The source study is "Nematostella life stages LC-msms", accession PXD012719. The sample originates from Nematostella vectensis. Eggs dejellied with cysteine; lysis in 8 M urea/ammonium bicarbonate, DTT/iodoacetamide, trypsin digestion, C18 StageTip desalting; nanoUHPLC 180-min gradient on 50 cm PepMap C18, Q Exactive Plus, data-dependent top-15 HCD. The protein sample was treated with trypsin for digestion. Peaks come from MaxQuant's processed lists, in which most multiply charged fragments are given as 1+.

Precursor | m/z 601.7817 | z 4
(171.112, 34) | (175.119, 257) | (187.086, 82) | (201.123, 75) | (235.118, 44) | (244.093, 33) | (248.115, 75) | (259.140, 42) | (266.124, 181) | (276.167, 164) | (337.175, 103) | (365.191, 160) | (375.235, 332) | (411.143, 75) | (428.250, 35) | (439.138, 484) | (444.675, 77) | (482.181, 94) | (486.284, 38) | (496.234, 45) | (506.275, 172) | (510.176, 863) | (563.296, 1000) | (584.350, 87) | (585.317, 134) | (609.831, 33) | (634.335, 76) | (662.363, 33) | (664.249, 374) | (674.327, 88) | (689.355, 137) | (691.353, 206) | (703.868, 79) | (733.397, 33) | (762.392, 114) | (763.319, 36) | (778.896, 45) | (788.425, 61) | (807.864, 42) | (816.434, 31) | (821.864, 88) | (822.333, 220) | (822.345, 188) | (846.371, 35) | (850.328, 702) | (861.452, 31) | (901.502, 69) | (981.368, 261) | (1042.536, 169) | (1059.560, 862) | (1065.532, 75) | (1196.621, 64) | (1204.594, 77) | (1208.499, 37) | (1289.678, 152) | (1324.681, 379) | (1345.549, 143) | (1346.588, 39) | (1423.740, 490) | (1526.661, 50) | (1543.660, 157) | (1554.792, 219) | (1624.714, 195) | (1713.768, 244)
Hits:
* C[Pyro-carbamidomethyl]GTHAPGWMVGAHPTVAQGMVTR (0.70)
Ions assigned:
(171.112, 34) "internal VA" | (175.119, 257) "y1+" | (187.086, 82) "?" | (201.123, 75) "internal TV" | (235.118, 44) "internal HP" | (244.093, 33) "?" | (248.115, 75) "?" | (259.140, 42) "y2-NH3+" | (266.124, 181) "internal GAH" | (276.167, 164) "y2+" | (337.175, 103) "y6-H2O++" | (365.191, 160) "internal VGAH" | (375.235, 332) "y3+" | (411.143, 75) "a4+" | (428.250, 35) "?" | (439.138, 484) "b4+" | (444.675, 77) "?" | (482.181, 94) "b9-H2O++" | (486.284, 38) "?" | (496.234, 45) "?" | (506.275, 172) "y4+" | (510.176, 863) "b5+" | (563.296, 1000) "y5+" | (584.350, 87) "?" | (585.317, 134) "?" | (609.831, 33) "?" | (634.335, 76) "y12++" | (662.363, 33) "?" | (664.249, 374) "b7+" | (674.327, 88) "y6-NH3+" | (689.355, 137) "?" | (691.353, 206) "y6+" | (703.868, 79) "y14-NH3++" | (733.397, 33) "?" | (762.392, 114) "y7+" | (763.319, 36) "b15-H2O++" | (778.896, 45) "?" | (788.425, 61) "?" | (807.864, 42) "?" | (816.434, 31) "?" | (821.864, 88) "b16++" | (822.333, 220) "a8+" | (822.345, 188) "?" | (846.371, 35) "?" | (850.328, 702) "b8+" | (861.452, 31) "y8+" | (901.502, 69) "?" | (981.368, 261) "b9+" | (1042.536, 169) "y10-NH3+" | (1059.560, 862) "y10+" | (1065.532, 75) "?" | (1196.621, 64) "y11+" | (1204.594, 77) "?" | (1208.499, 37) "b12+" | (1289.678, 152) "?" | (1324.681, 379) "y13+" | (1345.549, 143) "b13+" | (1346.588, 39) "?" | (1423.740, 490) "y14+" | (1526.661, 50) "?" | (1543.660, 157) "b15+" | (1554.792, 219) "y15+" | (1624.714, 195) "b16-H2O+" | (1713.768, 244) "b17+"